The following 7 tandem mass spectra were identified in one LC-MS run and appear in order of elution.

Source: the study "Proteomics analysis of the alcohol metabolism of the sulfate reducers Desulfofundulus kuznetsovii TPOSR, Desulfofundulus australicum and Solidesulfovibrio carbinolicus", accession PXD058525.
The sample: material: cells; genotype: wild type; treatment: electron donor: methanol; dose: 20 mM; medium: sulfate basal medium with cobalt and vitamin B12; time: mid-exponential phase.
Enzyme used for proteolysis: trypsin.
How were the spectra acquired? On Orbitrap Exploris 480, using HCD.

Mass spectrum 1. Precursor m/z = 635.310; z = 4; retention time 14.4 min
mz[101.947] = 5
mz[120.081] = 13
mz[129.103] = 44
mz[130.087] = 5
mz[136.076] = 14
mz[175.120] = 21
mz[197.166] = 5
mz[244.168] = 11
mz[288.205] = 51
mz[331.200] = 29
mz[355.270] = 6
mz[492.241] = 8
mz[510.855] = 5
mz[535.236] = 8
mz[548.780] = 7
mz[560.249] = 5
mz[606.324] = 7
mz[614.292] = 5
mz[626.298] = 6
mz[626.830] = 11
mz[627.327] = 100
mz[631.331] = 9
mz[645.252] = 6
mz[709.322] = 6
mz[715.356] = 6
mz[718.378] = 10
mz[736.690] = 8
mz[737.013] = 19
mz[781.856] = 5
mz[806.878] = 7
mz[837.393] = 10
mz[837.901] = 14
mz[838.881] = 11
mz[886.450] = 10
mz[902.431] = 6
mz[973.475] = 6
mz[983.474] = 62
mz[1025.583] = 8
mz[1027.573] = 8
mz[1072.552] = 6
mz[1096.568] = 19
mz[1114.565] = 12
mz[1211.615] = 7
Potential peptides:
* KIIQDTYGGM(+15.99)GNHGGGAFSGKDPSK (prob. 90%)
Neutral mass: 2537.211 Da
Fragment ions: 331.200 y3, 718.378 y7, 781.856 y16²⁺, 838.881 y18²⁺, 355.270 b3, 837.393 b17²⁺, 736.690 b22³⁺, 129.103 y1-H2O, 130.087 y1-NH3, 614.292 y13-NH3²⁺, 806.878 y18-CH4SO²⁺, 120.081 imm. F, 136.076 imm. Y, 837.901 b17²⁺ iso1

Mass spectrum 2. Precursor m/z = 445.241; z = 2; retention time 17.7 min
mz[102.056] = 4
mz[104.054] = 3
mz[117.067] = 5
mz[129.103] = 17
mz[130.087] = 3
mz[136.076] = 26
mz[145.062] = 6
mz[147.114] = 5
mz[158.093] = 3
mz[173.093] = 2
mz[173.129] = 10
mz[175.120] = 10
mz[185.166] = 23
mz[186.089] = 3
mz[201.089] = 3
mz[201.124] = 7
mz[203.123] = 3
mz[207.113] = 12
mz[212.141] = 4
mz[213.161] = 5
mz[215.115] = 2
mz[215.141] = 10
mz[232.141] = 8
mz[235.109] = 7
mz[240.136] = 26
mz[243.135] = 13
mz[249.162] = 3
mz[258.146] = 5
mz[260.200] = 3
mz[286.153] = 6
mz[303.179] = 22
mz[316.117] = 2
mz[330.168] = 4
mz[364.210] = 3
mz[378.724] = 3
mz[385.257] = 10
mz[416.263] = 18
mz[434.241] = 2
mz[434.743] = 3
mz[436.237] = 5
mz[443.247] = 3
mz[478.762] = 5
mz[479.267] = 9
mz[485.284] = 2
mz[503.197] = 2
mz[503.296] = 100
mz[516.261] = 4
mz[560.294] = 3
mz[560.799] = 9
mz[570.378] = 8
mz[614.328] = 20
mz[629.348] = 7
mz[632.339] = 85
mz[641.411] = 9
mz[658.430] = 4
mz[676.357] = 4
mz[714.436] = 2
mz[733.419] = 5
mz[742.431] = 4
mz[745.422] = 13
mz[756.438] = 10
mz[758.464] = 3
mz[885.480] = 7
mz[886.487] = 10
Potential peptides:
* GSLESIAGR (prob. 99%)
Neutral mass: 888.467 Da
Fragment ions: 175.120 y1, 232.141 y2, 303.179 y3, 416.263 y4, 503.296 y5, 632.339 y6, 745.422 y7, 145.062 b2, 258.146 b3, 158.093 y1-NH3, 215.115 y2-NH3, 286.153 y3-NH3, 485.284 y5-H2O, 614.328 y6-H2O, 364.210 y7-H2O²⁺, 240.136 b3-H2O, 117.067 a2, 436.237 prec-H2O²⁺, 173.129 int. SL-CO, 201.124 int. SL, 215.141 int. LE-CO, 243.135 int. LE, 330.168 int. SLE, 102.056 imm. E
Probably mixed in: VLYAEDAGKPLR, 3+, precursor 444.58. Ions: 213.161 b2, 385.257 y3, 570.378 y5, 641.411 y6, 756.438 y7, 885.480 y8

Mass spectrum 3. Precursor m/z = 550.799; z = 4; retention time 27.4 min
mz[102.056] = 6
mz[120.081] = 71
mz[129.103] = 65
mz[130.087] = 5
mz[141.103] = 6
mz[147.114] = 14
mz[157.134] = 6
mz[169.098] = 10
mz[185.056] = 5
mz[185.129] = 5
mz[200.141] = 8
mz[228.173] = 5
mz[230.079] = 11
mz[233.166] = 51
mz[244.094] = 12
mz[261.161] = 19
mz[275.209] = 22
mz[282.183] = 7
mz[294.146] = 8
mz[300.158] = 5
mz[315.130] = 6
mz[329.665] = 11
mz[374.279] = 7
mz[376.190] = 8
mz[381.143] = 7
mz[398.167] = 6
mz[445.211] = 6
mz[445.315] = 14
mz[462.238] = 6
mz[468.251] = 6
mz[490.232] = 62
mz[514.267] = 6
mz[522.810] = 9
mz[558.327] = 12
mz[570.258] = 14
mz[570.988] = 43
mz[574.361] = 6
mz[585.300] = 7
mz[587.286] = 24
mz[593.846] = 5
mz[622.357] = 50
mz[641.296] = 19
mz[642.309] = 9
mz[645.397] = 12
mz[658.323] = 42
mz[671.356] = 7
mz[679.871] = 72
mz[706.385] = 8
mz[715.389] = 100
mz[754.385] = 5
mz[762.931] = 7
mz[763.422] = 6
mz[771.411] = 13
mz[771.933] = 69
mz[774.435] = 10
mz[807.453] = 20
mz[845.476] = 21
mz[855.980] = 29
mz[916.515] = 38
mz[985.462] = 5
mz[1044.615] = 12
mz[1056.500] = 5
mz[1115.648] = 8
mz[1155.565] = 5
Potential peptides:
* FLDNPALADGAAKAAEAEAVKK (prob. 99%)
Neutral mass: 2199.167 Da
Fragment ions: 147.114 y1, 275.209 y2, 374.279 y3, 445.315 y4, 574.361 y5, 645.397 y6, 774.435 y7, 845.476 y8, 916.515 y9, 1044.615 y10, 522.810 y10²⁺, 1115.648 y11, 558.327 y11²⁺, 593.846 y12²⁺, 622.357 y13²⁺, 679.871 y14²⁺, 715.389 y15²⁺, 771.933 y16²⁺, 807.453 y17²⁺, 855.980 y18²⁺, 570.988 y18³⁺, 261.161 b2, 376.190 b3, 490.232 b4, 587.286 b5, 658.323 b6, 771.411 b7, 129.103 y1-H2O, 130.087 y1-NH3, 671.356 y14-NH3²⁺, 706.385 y15-H2O²⁺, 762.931 y16-H2O²⁺, 763.422 y16-NH3²⁺, 570.258 b5-NH3, 641.296 b6-NH3, 754.385 b7-NH3, 233.166 a2, 462.238 a4, 141.103 int. PA-CO, 157.134 int. AL-CO, 169.098 int. PA, 185.129 int. AL, 200.141 int. AK, 228.173 int. VK, 230.079 int. DN, 244.094 int. ADG, 282.183 int. PAL, 300.158 int. LAD, 315.130 int. ADGA, 398.167 int. DNPA, 468.251 int. PALAD, 102.056 imm. E, 120.081 imm. F

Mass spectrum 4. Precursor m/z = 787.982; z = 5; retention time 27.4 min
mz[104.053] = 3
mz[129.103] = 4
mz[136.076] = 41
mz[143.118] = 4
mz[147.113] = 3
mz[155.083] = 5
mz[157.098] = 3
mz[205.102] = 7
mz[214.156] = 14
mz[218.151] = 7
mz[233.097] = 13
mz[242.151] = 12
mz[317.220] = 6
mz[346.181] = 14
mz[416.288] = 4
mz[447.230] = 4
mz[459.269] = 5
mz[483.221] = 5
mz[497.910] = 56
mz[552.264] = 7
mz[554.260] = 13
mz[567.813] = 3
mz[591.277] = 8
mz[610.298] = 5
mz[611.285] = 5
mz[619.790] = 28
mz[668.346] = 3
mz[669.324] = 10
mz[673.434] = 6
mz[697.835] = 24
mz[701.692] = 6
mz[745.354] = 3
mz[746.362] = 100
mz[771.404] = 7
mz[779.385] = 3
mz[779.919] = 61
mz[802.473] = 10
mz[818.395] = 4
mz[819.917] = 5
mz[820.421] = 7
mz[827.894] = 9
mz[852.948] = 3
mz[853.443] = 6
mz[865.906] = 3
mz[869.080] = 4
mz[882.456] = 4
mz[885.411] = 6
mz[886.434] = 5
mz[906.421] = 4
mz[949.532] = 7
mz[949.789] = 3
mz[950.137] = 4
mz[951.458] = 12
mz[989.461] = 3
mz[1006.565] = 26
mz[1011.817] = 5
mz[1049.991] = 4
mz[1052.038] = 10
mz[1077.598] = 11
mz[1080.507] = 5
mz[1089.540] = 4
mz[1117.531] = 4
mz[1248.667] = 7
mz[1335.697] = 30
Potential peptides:
* TMLLQTSEGQIEPSHSVSAGLDYPGVGPEHAHYGASGR (prob. 90%)
Neutral mass: 3934.874 Da
Fragment ions: 447.230 y5, 610.298 y6, 818.395 y8, 591.277 y11²⁺, 619.790 y12²⁺, 669.324 y13²⁺, 697.835 y14²⁺, 746.362 y15²⁺, 497.910 y15³⁺, 827.894 y16²⁺, 552.264 y16³⁺, 885.411 y17²⁺, 869.080 y26³⁺, 949.789 y28³⁺, 233.097 b2, 346.181 b3, 459.269 b4, 1089.540 b10, 886.434 b8-H2O, 205.102 a2, 129.103 int. GV-CO, 155.083 int. PG, 157.098 int. GV, 104.053 imm. M, 136.076 imm. Y
Probably mixed in: QISGNAGFEGSIVVAK, 2+, precursor 788.92. Ions: 147.113 y1, 218.151 y2, 242.151 b2, 317.220 y3, 416.288 y4, 802.473 y8, 1006.565 y10, 1077.598 y11, 1248.667 y13, 1335.697 y14

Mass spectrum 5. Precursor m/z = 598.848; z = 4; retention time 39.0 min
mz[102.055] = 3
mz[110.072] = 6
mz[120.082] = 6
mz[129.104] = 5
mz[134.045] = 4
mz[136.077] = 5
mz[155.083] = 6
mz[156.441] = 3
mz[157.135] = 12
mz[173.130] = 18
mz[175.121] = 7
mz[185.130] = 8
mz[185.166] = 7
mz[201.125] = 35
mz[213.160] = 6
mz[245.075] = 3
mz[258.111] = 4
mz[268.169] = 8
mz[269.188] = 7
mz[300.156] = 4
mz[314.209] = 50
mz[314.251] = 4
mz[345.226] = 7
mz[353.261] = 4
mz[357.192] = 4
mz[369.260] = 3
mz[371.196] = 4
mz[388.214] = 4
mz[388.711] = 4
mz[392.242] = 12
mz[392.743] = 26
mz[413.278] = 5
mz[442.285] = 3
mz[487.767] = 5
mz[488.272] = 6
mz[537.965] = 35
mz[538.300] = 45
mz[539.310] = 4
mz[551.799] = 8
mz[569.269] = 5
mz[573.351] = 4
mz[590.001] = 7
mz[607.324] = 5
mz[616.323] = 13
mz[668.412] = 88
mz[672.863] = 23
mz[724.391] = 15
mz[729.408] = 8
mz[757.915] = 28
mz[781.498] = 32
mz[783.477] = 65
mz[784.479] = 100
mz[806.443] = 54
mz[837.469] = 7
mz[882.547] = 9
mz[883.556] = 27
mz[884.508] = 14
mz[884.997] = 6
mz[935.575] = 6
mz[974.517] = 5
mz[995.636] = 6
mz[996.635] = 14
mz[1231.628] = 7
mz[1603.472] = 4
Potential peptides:
* RLVLADIPGLIEGAHLGQGLGHR (prob. 99%)
Neutral mass: 2391.363 Da
Fragment ions: 175.121 y1, 539.310 y5, 724.391 y7, 837.469 y8, 974.517 y9, 487.767 y9²⁺, 551.799 y11²⁺, 1231.628 y12, 616.323 y12²⁺, 672.863 y13²⁺, 729.408 y14²⁺, 757.915 y15²⁺, 806.443 y16²⁺, 537.965 y16³⁺, 369.260 b3, 668.412 b6, 781.498 b7, 935.575 b9, 607.324 y12-H2O²⁺, 258.111 int. EGA, 268.169 int. IPG, 300.156 int. LAD, 371.196 int. IEGA, 102.055 imm. E, 110.072 imm. H, 488.272 y9²⁺ iso1, 538.300 y16³⁺ iso1
Probably mixed in: SLIVPLVEGLR, 2+, precursor 598.38. Ions: 201.125 b2, 314.209 b3, 345.226 y3, 413.278 b4, 783.477 y7, 882.547 y8

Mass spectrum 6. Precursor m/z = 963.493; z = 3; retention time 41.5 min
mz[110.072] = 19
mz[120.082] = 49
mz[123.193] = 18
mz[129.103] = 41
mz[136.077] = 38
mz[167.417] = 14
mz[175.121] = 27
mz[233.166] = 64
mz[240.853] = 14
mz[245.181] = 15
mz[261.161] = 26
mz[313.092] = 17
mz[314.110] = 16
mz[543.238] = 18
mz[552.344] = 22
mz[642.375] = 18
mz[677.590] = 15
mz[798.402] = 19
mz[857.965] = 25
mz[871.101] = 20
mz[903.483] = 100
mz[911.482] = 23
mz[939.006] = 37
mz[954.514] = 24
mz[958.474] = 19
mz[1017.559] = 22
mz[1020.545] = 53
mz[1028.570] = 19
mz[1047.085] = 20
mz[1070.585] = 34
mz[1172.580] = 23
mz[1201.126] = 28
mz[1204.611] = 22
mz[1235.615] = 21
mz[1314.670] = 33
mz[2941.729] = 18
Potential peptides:
* FIGNGGGM(+15.99)VYAPLGPTHWATEDLSILR (prob. 90%)
Neutral mass: 2887.457 Da
Fragment ions: 175.121 y1, 1017.559 y9, 798.402 y14²⁺, 903.483 y16²⁺, 939.006 y17²⁺, 1020.545 y18²⁺, 1314.670 y25²⁺, 261.161 b2, 233.166 a2, 110.072 imm. H, 120.082 imm. F, 136.077 imm. Y

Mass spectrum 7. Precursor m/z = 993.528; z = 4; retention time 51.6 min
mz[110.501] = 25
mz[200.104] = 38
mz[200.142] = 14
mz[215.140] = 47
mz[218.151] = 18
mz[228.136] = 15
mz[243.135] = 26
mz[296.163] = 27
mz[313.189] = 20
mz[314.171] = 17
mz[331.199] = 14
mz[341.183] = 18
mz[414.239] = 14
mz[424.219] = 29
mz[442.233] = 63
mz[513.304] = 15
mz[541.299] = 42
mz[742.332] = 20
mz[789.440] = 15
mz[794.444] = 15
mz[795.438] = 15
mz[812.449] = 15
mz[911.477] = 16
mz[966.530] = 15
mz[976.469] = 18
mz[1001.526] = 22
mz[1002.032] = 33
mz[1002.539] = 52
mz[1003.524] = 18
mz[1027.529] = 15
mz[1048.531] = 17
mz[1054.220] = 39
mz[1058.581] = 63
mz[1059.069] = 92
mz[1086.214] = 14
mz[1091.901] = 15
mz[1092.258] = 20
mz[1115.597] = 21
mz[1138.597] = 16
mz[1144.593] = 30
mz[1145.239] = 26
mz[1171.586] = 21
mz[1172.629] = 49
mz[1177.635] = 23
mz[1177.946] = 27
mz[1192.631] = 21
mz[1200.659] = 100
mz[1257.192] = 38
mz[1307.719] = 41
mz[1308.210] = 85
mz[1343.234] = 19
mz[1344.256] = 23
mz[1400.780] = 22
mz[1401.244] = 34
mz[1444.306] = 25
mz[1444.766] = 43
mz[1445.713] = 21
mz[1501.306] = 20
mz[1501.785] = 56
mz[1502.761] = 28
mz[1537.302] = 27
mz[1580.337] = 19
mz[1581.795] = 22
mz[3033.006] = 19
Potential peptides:
* EIAQVGTISANSDATIGNIIAEAMNKVGKEGVITVEEAK (prob. 90%)
Neutral mass: 3970.083 Da
Fragment ions: 218.151 y2, 789.440 y7, 1002.032 y19²⁺, 1058.581 y20²⁺, 1200.659 y23²⁺, 1257.192 y24²⁺, 1307.719 y25²⁺, 1343.234 y26²⁺, 1501.306 y29²⁺, 1580.337 y31²⁺, 243.135 b2, 314.171 b3, 442.233 b4, 541.299 b5, 812.449 b8, 1171.586 b12, 200.142 y2-H2O, 296.163 b3-H2O, 424.219 b4-H2O, 794.444 b8-H2O, 795.438 b8-NH3, 215.140 a2, 414.239 a4, 513.304 a5, 313.189 int. IAQ, 1002.539 y19²⁺ iso1, 1308.210 y25²⁺ iso1